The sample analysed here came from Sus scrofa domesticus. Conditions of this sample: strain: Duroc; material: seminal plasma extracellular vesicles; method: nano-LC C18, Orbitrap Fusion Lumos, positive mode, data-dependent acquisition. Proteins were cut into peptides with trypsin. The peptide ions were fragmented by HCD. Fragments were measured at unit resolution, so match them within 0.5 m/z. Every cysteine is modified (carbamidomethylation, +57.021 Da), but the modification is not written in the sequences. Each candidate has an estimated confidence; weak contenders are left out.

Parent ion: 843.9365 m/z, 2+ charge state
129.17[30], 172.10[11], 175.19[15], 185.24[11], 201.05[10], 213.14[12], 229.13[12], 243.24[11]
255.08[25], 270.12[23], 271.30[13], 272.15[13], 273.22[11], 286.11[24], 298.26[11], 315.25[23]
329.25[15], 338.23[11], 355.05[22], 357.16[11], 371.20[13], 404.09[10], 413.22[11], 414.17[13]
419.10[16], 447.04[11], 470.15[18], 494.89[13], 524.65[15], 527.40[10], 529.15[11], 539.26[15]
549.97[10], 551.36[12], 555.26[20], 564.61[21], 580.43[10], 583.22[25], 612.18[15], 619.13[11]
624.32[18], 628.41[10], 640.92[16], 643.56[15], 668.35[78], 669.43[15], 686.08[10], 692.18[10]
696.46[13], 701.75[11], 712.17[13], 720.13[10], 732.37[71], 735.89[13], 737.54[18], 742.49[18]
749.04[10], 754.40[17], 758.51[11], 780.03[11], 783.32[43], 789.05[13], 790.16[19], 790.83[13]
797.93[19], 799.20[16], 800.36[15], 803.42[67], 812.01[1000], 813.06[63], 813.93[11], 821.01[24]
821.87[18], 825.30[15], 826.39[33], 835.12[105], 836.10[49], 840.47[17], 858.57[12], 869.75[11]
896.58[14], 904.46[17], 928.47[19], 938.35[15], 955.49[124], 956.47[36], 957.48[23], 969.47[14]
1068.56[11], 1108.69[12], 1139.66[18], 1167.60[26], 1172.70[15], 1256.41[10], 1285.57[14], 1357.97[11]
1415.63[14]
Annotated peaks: y(6) 732.37; b(3) 286.11; b(7) 783.32; b(9) 955.49; b(11) 1167.60; y(2)-NH3 255.08; prec-H2O++ 835.12; b(9) isotope 956.47
Sequence: NGNVLREGDLVTM(ox)PR, 99%
Modifications: oxidation on M13 | Backbone bonds with an ion: 4 of 14 | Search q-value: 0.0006 | Observed mass: 1685.858 Da